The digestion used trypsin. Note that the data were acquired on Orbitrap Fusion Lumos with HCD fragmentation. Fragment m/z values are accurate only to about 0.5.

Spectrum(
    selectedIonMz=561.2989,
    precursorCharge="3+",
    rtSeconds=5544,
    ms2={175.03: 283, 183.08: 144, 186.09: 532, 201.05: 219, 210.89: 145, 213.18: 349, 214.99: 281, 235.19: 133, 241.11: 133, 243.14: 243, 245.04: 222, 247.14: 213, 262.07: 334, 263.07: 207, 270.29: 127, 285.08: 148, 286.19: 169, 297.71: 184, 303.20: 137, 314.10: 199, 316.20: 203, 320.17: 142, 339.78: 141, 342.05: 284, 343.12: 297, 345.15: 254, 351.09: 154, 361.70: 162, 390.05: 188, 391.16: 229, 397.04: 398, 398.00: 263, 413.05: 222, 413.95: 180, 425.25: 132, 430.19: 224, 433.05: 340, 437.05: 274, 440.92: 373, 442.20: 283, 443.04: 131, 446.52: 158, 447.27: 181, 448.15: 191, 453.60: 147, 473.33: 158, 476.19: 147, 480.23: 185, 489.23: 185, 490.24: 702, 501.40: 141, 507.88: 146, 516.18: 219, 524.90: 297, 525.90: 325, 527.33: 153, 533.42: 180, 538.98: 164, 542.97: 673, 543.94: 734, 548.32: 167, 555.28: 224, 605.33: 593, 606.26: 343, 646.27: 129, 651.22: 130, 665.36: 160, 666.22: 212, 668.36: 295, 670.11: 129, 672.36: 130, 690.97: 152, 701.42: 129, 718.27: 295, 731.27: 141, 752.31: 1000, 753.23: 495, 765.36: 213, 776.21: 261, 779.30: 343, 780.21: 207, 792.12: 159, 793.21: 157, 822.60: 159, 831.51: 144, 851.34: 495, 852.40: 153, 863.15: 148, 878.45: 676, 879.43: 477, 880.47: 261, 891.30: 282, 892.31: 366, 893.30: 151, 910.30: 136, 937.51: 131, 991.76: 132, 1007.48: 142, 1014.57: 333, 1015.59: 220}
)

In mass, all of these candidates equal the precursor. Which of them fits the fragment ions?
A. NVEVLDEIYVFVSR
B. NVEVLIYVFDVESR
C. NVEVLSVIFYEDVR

Best fit: B
Totals of matched b and y ions: 8 for A, 16 for B and 5 for C.

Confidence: 99%
Ions assigned:
  175.03 y1
  186.09 a2
  245.04 y2-17
  262.07 y2
  343.12 b3
  391.16 y3
  442.20 b4
  490.24 y4
  507.88 y8^2
  555.28 b5
  605.33 y5
  646.27 b11^2
  668.36 b6
  752.31 y6
  753.23 y6 isotope
  831.51 b7
  851.34 y7
  852.40 y7 isotope
  1014.57 y8
  1015.59 y8 isotope